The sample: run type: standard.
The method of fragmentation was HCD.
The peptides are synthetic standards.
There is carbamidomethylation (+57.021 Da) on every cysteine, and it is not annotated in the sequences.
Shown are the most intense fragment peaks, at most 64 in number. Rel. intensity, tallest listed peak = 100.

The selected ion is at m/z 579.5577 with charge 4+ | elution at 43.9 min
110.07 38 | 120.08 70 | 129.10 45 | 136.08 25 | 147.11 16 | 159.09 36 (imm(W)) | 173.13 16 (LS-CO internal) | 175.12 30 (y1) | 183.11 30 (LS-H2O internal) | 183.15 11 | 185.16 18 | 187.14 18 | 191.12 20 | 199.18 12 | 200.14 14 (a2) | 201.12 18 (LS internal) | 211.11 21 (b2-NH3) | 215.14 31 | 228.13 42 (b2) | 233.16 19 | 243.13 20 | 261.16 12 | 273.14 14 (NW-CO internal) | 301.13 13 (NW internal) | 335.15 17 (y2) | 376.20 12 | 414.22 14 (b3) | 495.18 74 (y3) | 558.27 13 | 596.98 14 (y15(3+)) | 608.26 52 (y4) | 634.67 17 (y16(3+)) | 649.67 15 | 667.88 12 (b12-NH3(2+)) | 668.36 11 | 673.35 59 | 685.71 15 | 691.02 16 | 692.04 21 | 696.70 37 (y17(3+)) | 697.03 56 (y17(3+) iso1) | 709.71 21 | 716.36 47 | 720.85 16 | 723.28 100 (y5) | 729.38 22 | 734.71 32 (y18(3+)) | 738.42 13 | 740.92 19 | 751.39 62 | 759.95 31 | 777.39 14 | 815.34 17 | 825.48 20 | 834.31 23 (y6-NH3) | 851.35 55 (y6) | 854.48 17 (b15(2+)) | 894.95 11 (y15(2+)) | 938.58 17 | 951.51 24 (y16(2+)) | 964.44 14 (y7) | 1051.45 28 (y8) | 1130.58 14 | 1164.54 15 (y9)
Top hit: LNWLGRPSKVLSLQDLCCR (confidence 99%)
Modified residues: only the fixed ones | Calculated monoisotopic mass: 2314.2038 Da | Explained intensity: 51% | Bond coverage: 13 of 18